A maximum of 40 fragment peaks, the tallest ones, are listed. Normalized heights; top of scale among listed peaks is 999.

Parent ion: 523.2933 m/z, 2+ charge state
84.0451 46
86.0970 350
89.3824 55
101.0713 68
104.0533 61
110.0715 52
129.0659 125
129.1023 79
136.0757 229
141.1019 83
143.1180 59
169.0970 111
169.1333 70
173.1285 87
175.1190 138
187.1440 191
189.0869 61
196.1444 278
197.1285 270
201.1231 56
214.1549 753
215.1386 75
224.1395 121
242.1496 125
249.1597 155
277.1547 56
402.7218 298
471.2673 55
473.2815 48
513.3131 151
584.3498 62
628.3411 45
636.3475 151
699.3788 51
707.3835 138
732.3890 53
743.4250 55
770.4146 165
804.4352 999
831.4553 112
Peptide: QIPAYNALR - almost certain
Modified residues: none; Chemical formula: C47H76N14O13; Monoisotopic mass: 1044.5716 Da; Bond coverage: 5 of 8; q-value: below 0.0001; Protein: Mur ligase (Pden_2410, A1B4Q4); Species: Paracoccus denitrificans
Ion assignments:
y1	175.12
y4	473.28
y5	636.35
y6	707.38
y7	804.44
y7 2+	402.72
b2	242.15
b2-H2O	224.14
a1	101.07
a2	214.15
int(PA-CO)	141.10
int(PA)	169.10
imm Q-NH3	84.05
imm L/I	86.10
imm Y	136.08

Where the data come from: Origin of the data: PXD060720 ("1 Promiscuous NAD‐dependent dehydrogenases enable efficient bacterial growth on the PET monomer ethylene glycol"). Taxonomy: Paracoccus denitrificans SD1. Sample conditions: material: cells. The proteins had been digested by trypsin. Acquired on Orbitrap Exploris 480 with HCD.